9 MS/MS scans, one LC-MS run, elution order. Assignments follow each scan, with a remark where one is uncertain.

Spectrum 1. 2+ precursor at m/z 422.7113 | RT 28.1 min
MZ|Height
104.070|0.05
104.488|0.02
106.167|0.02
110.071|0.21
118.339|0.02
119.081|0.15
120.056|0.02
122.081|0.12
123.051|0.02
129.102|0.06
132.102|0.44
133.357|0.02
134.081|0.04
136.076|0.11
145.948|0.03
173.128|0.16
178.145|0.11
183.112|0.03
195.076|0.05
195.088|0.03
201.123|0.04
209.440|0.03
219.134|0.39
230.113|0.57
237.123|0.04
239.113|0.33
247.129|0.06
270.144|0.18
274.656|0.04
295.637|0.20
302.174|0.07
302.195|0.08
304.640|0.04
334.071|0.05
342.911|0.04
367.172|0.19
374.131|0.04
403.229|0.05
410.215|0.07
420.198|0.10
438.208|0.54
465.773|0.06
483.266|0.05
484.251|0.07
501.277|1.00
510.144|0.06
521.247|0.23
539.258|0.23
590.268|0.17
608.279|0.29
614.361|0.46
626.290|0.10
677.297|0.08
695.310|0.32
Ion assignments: imm. H (110.07) | y_1 (132.10) | y_2-H2O (201.12) | y_2 (219.13) | int. TAG (230.11) | b_2 (239.11) | b_7-H2O++ (304.64) | b_4 (367.17) | a_5 (410.22) | b_5-H2O (420.20) | b_5 (438.21) | b_6-H2O (521.25) | b_6 (539.26) | b_7-H2O (608.28) | b_7 (626.29) | b_8-H2O (695.31)
Suggested sequence: HTAGATSSL
Reliability: firm
Formula: C34H57N11O14 | Organism: Homo sapiens

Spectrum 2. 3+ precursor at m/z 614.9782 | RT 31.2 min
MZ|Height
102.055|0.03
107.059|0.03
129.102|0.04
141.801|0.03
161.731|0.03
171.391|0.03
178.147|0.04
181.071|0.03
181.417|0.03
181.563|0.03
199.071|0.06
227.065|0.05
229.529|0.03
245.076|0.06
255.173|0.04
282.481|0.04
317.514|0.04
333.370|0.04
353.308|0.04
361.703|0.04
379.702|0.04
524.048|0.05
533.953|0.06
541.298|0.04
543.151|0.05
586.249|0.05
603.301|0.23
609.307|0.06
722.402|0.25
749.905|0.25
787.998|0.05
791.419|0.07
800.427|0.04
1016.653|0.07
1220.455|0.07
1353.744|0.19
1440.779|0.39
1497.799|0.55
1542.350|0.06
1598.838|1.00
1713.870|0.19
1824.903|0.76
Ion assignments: a_1 (102.06) | y_1-H2O (129.10) | b_2-H2O (227.07) | b_2 (245.08) | y_7++ (361.70) | y_7 (722.40) | y_15-NH3++ (791.42) | y_12 (1353.74) | y_13 (1440.78) | y_14 (1497.80) | y_15 (1598.84) | y_16 (1713.87)
Suggested sequence: EDTGSYRAQISTKTSAK
Reliability: good
Formula: C76H127N23O30 | Organism: Homo sapiens

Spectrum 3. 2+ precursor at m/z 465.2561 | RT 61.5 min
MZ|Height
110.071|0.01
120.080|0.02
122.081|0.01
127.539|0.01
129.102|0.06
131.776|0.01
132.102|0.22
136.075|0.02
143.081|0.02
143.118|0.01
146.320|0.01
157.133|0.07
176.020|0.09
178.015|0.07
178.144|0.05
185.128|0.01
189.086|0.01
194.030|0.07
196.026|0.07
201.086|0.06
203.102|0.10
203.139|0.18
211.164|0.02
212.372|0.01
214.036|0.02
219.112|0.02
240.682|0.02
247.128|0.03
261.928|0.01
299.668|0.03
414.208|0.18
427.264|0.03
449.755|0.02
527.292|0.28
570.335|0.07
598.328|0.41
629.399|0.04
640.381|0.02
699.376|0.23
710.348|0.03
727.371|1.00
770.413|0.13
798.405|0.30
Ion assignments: y_1 (132.10) | int. AA (143.08) | y_2-H2O (185.13) | int. AE (201.09) | y_2 (203.14) | b_6++ (299.67) | b_4 (414.21) | b_5 (527.29) | a_6 (570.34) | b_6 (598.33) | a_7 (699.38) | b_7-NH3 (710.35) | b_7 (727.37) | a_8 (770.41) | b_8 (798.41)
Suggested sequence: RAADIAEAL
Reliability: tentative
Close rivals: RAADLAEAL - tentative
Leucine and isoleucine cannot be told apart here.

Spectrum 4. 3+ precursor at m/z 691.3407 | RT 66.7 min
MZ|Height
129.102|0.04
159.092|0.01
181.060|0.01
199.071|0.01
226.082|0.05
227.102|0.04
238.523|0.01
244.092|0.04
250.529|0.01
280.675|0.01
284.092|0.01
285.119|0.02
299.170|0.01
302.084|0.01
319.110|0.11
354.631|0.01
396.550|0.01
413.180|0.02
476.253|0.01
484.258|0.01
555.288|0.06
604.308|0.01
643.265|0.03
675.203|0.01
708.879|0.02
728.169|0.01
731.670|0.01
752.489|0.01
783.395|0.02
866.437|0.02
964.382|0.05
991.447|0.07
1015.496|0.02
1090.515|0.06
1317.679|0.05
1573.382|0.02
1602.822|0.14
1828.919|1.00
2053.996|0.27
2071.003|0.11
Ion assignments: imm. W (159.09) | b_2-H2O (226.08) | int. PE (227.10) | b_2 (244.09) | y_2 (285.12) | int. PEW (413.18) | y_6 (643.27) | y_13++ (708.88) | y_15++ (866.44) | y_9 (991.45) | y_10 (1090.52) | y_12 (1317.68) | y_14 (1602.82) | y_16 (1828.92)
Suggested sequence: ENPEWVKVVGYKGSVDHE
Reliability: firm
Formula: C93H138N24O30 | Organism: Homo sapiens

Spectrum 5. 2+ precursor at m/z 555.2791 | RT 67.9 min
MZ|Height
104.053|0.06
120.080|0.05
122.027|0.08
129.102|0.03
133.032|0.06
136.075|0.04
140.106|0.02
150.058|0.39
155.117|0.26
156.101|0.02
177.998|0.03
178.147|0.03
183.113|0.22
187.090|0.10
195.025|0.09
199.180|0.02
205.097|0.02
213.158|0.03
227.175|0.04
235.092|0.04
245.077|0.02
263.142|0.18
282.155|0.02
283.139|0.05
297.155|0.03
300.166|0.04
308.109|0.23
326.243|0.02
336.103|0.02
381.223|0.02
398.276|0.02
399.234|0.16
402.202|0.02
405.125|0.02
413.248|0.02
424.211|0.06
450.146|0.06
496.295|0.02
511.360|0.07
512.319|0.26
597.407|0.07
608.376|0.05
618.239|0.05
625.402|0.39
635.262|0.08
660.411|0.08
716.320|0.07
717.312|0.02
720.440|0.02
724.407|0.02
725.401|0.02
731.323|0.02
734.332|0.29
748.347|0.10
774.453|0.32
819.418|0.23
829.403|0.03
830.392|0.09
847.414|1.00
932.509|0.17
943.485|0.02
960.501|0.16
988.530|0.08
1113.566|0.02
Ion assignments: -
Suggested sequence: not identified

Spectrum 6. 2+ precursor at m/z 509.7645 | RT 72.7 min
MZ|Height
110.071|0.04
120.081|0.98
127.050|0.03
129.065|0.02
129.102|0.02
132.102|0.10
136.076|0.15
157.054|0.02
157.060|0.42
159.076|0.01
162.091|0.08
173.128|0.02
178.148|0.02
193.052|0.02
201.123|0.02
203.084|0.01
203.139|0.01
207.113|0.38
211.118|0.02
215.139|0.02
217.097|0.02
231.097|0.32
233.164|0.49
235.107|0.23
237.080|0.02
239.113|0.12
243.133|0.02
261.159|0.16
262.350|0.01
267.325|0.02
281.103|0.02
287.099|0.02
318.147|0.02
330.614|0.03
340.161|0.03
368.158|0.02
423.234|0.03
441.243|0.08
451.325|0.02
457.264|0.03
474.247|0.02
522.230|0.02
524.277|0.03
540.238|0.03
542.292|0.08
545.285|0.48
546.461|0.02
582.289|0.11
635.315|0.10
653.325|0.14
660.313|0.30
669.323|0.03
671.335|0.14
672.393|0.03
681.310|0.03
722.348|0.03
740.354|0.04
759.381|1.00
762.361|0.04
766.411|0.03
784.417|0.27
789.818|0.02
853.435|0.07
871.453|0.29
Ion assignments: imm. H (110.07) | imm. F (120.08) | y_1 (132.10) | y_2 (203.14) | a_2 (207.11) | b_2-H2O (217.10) | b_2 (235.11) | int. THT (340.16) | int. ETH (368.16) | y_4-H2O (423.23) | y_4 (441.24) | y_5-H2O (524.28) | y_5 (542.29) | y_6-H2O (653.33) | y_6 (671.34) | y_7-H2O (766.41) | y_7 (784.42) | y_8-H2O (853.44) | y_8 (871.45)
Suggested sequence: FSLETHTAL
Reliability: firm
Formula: C46H71N11O15 | Organism: Homo sapiens

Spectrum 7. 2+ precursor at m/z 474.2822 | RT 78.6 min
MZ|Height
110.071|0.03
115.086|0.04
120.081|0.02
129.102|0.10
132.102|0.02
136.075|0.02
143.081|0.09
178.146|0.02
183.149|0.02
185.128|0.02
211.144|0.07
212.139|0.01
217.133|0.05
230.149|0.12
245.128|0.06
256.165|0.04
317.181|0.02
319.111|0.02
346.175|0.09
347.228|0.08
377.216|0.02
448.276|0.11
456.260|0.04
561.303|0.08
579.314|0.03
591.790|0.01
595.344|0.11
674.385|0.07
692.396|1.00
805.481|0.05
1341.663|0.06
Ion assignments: a_2 (115.09) | imm. F (120.08) | y_1 (132.10) | b_2 (143.08) | int. LP-CO (183.15) | int. AL (185.13) | int. LP (211.14) | int. TK-H2O (212.14) | int. PF-CO (217.13) | int. TK (230.15) | int. PF (245.13) | b_3 (256.17) | int. TKS (317.18) | int. PFT (346.18) | y_3 (347.23) | int. FTK (377.22) | y_4 (448.28) | int. PFTKS (561.30) | y_5 (595.34) | y_6-H2O (674.39) | y_6 (692.40) | y_7 (805.48)
Suggested sequence: AALPFTKSL
Reliability: good
Formula: C45H74N10O12 | Organism: Homo sapiens

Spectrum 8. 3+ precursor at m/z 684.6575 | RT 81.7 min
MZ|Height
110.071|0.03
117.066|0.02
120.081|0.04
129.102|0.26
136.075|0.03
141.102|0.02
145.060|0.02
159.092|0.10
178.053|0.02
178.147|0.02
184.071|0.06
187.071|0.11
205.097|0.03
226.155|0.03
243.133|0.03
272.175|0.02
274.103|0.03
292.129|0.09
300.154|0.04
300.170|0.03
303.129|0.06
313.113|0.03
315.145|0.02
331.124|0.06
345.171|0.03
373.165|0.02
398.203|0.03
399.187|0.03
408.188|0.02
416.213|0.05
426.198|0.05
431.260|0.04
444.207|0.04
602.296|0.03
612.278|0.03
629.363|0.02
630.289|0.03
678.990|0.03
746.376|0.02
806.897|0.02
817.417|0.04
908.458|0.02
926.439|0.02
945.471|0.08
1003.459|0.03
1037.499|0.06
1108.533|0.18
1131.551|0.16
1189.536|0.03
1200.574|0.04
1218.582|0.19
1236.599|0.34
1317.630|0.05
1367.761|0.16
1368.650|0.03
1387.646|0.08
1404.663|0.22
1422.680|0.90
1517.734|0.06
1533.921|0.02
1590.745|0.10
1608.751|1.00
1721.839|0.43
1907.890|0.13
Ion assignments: a_2 (117.07) | b_2 (145.06) | imm. W (159.09) | b_3-H2O (184.07) | int. GE (187.07) | y_1 (205.10) | int. EL (243.13) | int. LW-CO (272.18) | int. SGE (274.10) | y_2 (292.13) | int. GEL (300.15) | int. LW (300.17) | a_4 (303.13) | b_4-H2O (313.11) | int. WQ (315.15) | b_4 (331.12) | int. WW-CO (345.17) | int. WW (373.17) | a_5 (416.21) | b_5-H2O (426.20) | b_5 (444.21) | a_6 (602.30) | b_6-H2O (612.28) | b_6 (630.29) | y_8 (908.46) | y_9 (1037.50) | y_10 (1108.53) | y_11-H2O (1218.58) | y_11 (1236.60) | y_12-H2O (1404.66) | y_12 (1422.68) | y_13-H2O (1590.75) | y_13 (1608.75) | y_14 (1721.84) | y_16 (1907.89)
Suggested sequence: GSGELWWQAERASSSKSW
Reliability: firm
Formula: C91H130N26O29 | Organism: Homo sapiens

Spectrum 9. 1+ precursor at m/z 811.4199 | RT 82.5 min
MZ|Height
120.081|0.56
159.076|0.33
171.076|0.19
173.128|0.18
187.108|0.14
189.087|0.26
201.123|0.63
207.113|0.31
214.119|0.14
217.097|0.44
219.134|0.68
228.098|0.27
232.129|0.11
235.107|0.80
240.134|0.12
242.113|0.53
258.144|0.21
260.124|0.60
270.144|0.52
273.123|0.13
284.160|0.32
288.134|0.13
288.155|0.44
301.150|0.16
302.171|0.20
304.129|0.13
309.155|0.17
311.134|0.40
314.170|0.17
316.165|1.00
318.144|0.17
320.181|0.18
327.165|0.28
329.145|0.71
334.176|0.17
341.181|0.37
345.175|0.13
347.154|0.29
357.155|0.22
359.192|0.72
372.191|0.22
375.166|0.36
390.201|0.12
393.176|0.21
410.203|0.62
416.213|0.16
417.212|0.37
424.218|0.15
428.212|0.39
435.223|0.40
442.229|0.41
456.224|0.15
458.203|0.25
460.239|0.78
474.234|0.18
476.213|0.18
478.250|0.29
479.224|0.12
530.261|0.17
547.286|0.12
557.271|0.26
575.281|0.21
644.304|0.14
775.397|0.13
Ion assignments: imm. F (120.08) | y_2-H2O (201.12) | a_2 (207.11) | y_2 (219.13) | b_2 (235.11) | int. VTG-H2O (240.13) | int. TGT-H2O (242.11) | int. VTG (258.14) | int. TGT (260.12) | int. SVT-H2O (270.14) | int. SVT (288.16) | y_3-H2O (302.17) | y_3 (320.18) | b_3 (334.18) | int. SVTG (345.18) | int. TGTS (347.15) | y_4-H2O (359.19) | b_4-H2O (417.21) | b_4 (435.22) | y_5-H2O (460.24) | b_5-H2O (474.23) | y_5 (478.25) | b_6-H2O (575.28)
Suggested sequence: FSVTGTSL
Reliability: good
Formula: C36H58N8O13 | Organism: Homo sapiens

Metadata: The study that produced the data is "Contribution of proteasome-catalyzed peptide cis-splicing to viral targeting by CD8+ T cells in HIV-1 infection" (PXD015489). Sample source (organism): Homo sapiens. Sample details: strain: CD4.221 HLA-C*03:03 transfectant; material: B cell line cells; treatment: HIV-1 NL4-3 infection; extract: HLA class I-bound peptides (W6/32 immunoprecipitation). The samples were not digested with a protease. Recorded on Orbitrap Fusion Lumos.